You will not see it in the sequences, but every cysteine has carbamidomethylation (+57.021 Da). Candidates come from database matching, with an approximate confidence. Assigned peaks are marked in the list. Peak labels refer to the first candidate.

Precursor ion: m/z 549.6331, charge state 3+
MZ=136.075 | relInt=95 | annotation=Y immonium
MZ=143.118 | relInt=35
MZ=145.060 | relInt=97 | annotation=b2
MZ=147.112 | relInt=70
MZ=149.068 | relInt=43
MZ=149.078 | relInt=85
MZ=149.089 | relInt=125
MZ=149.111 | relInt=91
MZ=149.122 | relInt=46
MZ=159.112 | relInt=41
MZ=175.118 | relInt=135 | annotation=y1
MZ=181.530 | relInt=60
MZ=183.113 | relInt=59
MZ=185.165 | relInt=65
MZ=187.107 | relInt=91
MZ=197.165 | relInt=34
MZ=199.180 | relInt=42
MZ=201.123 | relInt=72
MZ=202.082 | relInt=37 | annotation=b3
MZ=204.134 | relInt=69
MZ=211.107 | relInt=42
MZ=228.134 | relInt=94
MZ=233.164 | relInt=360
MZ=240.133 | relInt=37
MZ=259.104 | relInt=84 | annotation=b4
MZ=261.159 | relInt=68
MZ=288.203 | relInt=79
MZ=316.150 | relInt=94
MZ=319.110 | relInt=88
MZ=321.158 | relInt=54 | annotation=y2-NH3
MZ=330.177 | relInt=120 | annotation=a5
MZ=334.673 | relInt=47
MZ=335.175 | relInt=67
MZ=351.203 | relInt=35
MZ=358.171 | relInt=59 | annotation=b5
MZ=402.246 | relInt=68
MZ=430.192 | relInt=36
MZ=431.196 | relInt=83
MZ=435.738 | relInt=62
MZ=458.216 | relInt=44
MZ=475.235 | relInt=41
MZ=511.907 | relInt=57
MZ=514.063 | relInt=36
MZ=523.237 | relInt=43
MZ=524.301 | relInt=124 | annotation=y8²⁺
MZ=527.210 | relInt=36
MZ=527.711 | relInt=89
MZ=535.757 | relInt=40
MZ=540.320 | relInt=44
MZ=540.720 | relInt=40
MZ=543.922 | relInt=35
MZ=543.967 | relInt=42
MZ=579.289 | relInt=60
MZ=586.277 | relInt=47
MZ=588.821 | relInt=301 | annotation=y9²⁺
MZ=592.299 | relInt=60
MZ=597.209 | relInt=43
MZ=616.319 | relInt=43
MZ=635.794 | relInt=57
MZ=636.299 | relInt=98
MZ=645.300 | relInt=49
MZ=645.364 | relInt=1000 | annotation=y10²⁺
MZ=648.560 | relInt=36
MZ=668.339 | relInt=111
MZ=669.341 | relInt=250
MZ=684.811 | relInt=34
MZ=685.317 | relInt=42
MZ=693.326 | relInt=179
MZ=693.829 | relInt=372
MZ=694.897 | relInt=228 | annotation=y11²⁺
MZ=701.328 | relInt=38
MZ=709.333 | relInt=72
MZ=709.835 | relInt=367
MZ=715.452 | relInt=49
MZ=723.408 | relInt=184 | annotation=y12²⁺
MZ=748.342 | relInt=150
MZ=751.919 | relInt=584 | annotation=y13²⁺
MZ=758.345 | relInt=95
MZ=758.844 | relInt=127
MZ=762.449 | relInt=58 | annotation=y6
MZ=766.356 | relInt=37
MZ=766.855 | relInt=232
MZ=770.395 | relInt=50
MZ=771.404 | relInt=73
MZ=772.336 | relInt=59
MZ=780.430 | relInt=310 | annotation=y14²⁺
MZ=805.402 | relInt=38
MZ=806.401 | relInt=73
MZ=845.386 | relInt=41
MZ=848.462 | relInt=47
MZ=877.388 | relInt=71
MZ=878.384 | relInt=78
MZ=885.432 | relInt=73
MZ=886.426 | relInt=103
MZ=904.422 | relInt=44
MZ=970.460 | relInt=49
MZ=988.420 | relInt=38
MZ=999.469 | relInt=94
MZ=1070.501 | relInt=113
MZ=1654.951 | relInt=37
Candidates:
* SGGGVLEERPLTLYR - 0.99
Mods: none
Precursor mass error: -0.8 ppm
Bond coverage: 9 of 14
From protein: ATPase family AAA domain-containing protein 5 (ATAD5, Q96QE3)
Organism: Homo sapiens
Order taken from the database: E8-R9, P10-Y14

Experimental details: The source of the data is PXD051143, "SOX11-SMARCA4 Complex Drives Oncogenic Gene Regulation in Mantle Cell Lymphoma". Sample species: Homo sapiens. Conditions of this sample: strain: JVM2; material: nuclear protein extract; genotype: BioID2-SOX11 fusion; treatment: doxycycline 0.1 ug/mL and biotin 50 uM; time: 24 h; extract: streptavidin pull-down of biotinylated proteins. The digest was prepared with trypsin. Setup: Orbitrap Fusion Lumos, HCD.